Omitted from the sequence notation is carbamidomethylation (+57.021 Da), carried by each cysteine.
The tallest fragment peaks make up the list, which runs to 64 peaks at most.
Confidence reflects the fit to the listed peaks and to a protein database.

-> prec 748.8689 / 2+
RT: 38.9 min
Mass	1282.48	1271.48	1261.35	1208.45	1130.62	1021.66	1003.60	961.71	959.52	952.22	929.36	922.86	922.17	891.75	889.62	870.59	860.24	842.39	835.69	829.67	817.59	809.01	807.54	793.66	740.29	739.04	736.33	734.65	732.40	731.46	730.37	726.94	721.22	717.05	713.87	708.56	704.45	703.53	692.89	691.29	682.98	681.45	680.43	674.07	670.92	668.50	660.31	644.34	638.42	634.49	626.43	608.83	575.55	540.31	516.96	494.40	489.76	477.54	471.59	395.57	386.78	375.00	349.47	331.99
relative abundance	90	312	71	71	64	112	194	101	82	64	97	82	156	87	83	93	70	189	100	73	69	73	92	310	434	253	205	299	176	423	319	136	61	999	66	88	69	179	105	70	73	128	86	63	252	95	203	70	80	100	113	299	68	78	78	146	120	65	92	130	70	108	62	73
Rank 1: PQSYVELADLM[+15.9949]SK
Reliability: 99%
Modified residues: oxidation on M11; Formula: C65H105N15O23S; Theoretical neutral mass: 1495.7228 Da; Bonds covered: 6 of 12; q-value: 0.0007; Residues the ladder does not order: P1-Q2, S3-Y4, A8-D9, L10-K13
Fragment matches: 494.40 [y4]; 575.55 [b5]; 680.43 [y6]; 740.29 [p-H2O++]; 793.66 [y7]; 817.59 [b7]; 870.59 [b8-H2O]; 1003.60 [b9]; 1021.66 [y9]; 1271.48 [y11]

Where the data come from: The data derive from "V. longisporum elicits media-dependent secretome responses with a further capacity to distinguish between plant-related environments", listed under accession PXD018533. Source species: Verticillium longisporum. Sample details: strain: Vl43; material: culture supernatant (exoproteome); medium: simulated xylem medium; time: 4 days in test medium after 4 days pre-culture. Peptides were generated by digestion with trypsin. The peptide ions were fragmented by CID; the mass spectrometer was LTQ Orbitrap Velos. Fragment masses are of low resolution, good to about 0.5 m/z.